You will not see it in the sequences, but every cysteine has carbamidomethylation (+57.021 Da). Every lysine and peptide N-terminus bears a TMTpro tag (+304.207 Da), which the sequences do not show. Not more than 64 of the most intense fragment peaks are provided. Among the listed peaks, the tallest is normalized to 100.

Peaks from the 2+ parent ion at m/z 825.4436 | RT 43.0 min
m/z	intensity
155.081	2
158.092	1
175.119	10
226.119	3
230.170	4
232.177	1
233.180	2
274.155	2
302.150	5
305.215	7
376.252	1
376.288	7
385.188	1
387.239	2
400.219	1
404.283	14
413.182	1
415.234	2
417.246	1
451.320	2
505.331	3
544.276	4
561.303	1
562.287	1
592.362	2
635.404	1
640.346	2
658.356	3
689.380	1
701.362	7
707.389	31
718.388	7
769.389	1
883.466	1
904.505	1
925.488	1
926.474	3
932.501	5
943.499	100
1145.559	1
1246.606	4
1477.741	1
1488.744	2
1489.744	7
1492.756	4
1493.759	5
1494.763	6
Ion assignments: 175.119 y_1; 417.246 y_3; 718.388 y_6; 943.499 y_8; 1145.559 y_10; 1246.606 y_11; 404.283 b_1; 505.331 b_2; 592.362 b_3; 707.389 b_4; 932.501 b_6; 158.092 y_1-NH3; 400.219 y_3-NH3; 701.362 y_6-NH3; 925.488 y_8-H2O; 926.474 y_8-NH3; 689.380 b_4-H2O; 376.288 a_1; 904.505 a_6; 155.081 internal-PG; 226.119 internal-PQ; 302.150 internal-PGF; 415.234 internal-PGFL; 544.276 internal-PGFLE; 640.346 internal-PQPGFL; 305.215 tag ion
Candidate: VTSDPQPGFLER - 99%
Mods: only the fixed ones; Chemical formula: C67[13C]7H117N17[15N]2O23; Calculated mass: 1648.8745 Da; Explained intensity: 81%; Backbone bonds with an ion: 7 of 11; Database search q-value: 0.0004; Source protein: Transmembrane protein 43 (Tmem43, Q5XIP9); Position in protein: 17-28; Organism: Rattus norvegicus; Order taken from the database: P5-Q6, P7-F9, L10-E11

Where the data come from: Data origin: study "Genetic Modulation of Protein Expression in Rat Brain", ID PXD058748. Sample organism: Rattus norvegicus. The sample: material: whole brain. Enzyme used for proteolysis: trypsin. The instrument in this experiment was Orbitrap Fusion; ions were fragmented by HCD.